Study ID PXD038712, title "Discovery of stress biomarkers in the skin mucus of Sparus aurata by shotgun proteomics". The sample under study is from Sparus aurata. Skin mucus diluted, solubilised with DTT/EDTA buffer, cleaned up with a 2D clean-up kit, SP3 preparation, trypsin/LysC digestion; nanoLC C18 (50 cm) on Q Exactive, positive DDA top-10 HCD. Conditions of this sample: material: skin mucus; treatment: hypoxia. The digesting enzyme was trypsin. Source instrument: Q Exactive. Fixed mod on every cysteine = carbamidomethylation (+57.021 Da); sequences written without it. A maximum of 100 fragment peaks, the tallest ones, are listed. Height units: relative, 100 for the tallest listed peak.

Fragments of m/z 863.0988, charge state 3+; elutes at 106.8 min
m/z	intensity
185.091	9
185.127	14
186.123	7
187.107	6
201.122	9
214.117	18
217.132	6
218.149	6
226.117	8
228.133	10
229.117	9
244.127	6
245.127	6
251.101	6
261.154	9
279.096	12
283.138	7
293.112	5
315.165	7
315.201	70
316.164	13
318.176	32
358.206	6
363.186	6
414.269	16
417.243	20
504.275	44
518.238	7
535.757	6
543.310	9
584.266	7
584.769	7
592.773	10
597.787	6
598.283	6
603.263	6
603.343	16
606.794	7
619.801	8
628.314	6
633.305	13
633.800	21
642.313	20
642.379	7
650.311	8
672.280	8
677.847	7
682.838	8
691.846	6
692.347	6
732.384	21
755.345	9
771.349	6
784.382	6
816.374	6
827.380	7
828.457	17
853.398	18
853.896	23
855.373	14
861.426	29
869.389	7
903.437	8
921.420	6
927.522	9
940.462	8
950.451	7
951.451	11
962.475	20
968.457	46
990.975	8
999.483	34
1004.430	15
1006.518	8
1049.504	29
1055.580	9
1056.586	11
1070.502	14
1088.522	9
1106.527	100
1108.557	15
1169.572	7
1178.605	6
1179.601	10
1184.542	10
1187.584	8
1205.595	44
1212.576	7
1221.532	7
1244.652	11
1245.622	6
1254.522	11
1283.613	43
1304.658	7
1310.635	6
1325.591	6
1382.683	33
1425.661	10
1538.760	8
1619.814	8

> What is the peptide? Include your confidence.
VNTTMNGHLPFAVVGSTEEVSVGNK
Match confidence: 99%
Other possibilities: none in contention

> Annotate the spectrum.
186.123  a2
187.107  internal VS
201.122  internal EV-CO
214.117  b2
217.132  internal PF-CO
229.117  internal EV
244.127  y2-NH3
245.127  internal PF
261.154  y2
315.165  b3
316.164  internal PFA
318.176  y3
417.243  y4
504.275  y5
597.787  b11-H2O²⁺
598.283  b11-NH3²⁺
603.343  y6
606.794  b11²⁺
633.305  b12-H2O²⁺
633.800  b12-NH3²⁺
642.313  b12²⁺
682.838  b13-H2O²⁺
691.846  b13²⁺
692.347  b13²⁺ isotope
732.384  y7
827.380  a8
855.373  b8
861.426  y8
940.462  a9
950.451  b9-H2O
962.475  y9
968.457  b9
1049.504  y10
1088.522  y11-H2O
1106.527  y11
1187.584  y23²⁺
1205.595  y12
1212.576  b11
1283.613  b12
1304.658  y13
1382.683  b13
1538.760  b15
1619.814  y16

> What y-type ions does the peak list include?
y2, y3, y4, y5, y6, y7, y8, y9, y10, y11, y12, y13, y16 and y23.

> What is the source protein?
Septin (SEPTIN10, A0A671WNI0), residues 248 to 272.